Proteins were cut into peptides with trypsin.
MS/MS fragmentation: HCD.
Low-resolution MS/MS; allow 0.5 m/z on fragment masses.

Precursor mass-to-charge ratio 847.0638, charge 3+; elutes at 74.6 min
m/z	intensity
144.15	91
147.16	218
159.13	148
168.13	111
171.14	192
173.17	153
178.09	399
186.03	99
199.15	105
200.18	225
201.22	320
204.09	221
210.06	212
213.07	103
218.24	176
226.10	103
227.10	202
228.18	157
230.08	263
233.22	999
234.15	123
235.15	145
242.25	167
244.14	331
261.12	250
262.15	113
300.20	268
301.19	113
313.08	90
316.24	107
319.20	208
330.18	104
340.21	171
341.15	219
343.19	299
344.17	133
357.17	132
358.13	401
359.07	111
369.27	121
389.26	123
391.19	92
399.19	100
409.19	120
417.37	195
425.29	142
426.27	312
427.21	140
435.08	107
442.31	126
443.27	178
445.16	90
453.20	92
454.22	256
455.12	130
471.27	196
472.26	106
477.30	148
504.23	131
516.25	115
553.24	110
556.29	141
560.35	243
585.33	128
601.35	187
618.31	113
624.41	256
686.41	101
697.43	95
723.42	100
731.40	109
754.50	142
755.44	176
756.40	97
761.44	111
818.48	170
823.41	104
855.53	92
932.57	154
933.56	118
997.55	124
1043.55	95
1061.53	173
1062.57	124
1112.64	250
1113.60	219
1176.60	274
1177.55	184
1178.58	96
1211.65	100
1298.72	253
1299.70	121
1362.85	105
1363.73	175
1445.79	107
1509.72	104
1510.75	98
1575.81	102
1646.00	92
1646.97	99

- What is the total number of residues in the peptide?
  23 amino acid residues.

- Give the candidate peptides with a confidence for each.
  1. FLQDNIVAEFSVDENGHM(ox)SATAK [99%]

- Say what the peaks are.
  147.16	y1
218.24	y2
319.20	y3
477.30	y5
624.41	y6
761.44	y7
818.48	y8
932.57	y9
1061.53	y10
1176.60	y11
426.27	y12^3+
1509.72	y14
755.44	y14^2+
855.53	y16^2+
261.12	b2
389.26	b3
504.23	b4
618.31	b5
731.40	b6
1363.73	b12
200.18	y2-18
201.22	y2-17
601.35	b5-17
233.22	a2
933.56	y9 isotope
1062.57	y10 isotope
1510.75	y14 isotope

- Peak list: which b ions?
  b2, b3, b4, b5, b6 and b12.